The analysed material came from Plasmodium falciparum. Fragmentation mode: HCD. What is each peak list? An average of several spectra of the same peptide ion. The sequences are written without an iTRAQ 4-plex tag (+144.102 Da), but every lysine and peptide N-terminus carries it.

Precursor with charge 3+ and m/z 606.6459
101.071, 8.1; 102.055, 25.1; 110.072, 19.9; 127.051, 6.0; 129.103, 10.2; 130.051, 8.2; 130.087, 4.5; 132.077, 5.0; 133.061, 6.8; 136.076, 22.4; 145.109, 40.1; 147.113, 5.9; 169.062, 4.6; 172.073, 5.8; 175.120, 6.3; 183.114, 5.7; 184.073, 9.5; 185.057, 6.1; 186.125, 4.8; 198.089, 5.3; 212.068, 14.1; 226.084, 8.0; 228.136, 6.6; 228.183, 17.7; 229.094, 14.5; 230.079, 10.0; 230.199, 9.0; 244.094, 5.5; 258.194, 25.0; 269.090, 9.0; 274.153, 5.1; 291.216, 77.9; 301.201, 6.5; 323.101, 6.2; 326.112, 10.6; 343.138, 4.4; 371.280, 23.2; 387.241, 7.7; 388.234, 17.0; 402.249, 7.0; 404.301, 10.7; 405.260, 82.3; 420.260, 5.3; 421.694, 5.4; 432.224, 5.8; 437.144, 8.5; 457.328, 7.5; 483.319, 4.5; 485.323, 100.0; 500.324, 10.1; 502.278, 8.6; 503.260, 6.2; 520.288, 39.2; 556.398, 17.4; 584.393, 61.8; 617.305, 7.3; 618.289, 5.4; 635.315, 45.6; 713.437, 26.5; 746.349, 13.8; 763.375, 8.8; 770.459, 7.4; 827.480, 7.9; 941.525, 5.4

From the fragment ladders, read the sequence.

Since the precursor at m/z 606.6459 has charge 3+, its neutral mass is 1816.916 Da.

y series from the C-terminal end, starting value H2O + H+ (19.018):
y1 291.216: +272.198 = K(+144.10)
y2 405.260: +114.044 = N
y3 520.288: +115.028 = D
y4 635.315: +115.027 = D
y5 763.375: +128.060 = Q
What remains between the final y ion and the whole peptide (MH+)? 1054.55 = residues not identified by this step

b ladder as read from the N-terminus, with a proton (1.007) as the base:
b1 258.194: +257.187 = L/I with the terminal +144.10
b2 371.280: +113.086 = L/I
b3 485.323: +114.043 = N
b4 584.393: +99.070 = V
b5 713.437: +129.044 = E
b6 770.459: +57.022 = G
b7 827.480: +57.021 = G
b8 941.525: +114.045 = N

The complement of y 763.375 lies 114.03 from b 941.525: N

LINVEGGNNQDDNK, calculated mass 1816.916 Da, is the peptide that was matched. The steps do not tell L from I, so the letters chosen there are not shown by the ladders.

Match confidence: 0.99
Fragment matches:
m/z 101.07: immonium Q
m/z 102.06: immonium E
m/z 145.11: tag ion
m/z 172.07: GN internal
m/z 228.14: IN internal
m/z 229.09: NN internal
m/z 230.08: DN internal
m/z 230.20: a1
m/z 244.09: QD internal
m/z 258.19: b1
m/z 291.22: y1
m/z 343.14: GGNN internal
m/z 371.28: b2
m/z 388.23: y2-NH3
m/z 405.26: y2
m/z 457.33: a3
m/z 485.32: b3
m/z 502.28: y3-H2O
m/z 503.26: y3-NH3
m/z 520.29: y3
m/z 556.40: a4
m/z 584.39: b4
m/z 617.31: y4-H2O
m/z 618.29: y4-NH3
m/z 635.32: y4
m/z 713.44: b5
m/z 746.35: y5-NH3
m/z 763.38: y5
m/z 770.46: b6
m/z 827.48: b7
m/z 941.53: b8